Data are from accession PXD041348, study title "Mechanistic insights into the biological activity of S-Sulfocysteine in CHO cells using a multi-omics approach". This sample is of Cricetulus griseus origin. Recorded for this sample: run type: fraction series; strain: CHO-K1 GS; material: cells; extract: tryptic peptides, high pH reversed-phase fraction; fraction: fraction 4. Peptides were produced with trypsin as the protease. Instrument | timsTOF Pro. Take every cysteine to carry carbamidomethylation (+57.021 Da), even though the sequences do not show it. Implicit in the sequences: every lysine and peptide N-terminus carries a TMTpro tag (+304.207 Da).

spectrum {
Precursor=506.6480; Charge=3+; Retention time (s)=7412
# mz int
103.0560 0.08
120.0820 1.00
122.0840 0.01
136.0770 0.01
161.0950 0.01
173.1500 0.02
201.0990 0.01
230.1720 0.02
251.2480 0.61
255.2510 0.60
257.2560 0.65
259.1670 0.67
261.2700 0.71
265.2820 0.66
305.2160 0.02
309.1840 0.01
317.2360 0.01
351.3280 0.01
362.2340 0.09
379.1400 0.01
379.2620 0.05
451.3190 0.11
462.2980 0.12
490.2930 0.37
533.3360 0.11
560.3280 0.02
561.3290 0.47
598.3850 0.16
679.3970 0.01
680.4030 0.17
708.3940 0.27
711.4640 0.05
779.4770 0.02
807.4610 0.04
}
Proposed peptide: GQAFVIFK (fairly high, 95%)
Modified residues: only the fixed ones
Precursor error: -2.7 ppm
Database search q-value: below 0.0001
Precursor neutral mass: 1516.922 Da
Residues whose order the peaks leave open: none
Labelled peaks: y1 at 451.3190, y2 at 598.3850, y3 at 711.4640, b1 at 362.2340, b2 at 490.2930, b3 at 561.3290, b4 at 708.3940, b5 at 807.4610, a2 at 462.2980, a3 at 533.3360, a4 at 680.4030, imm(F) at 120.0820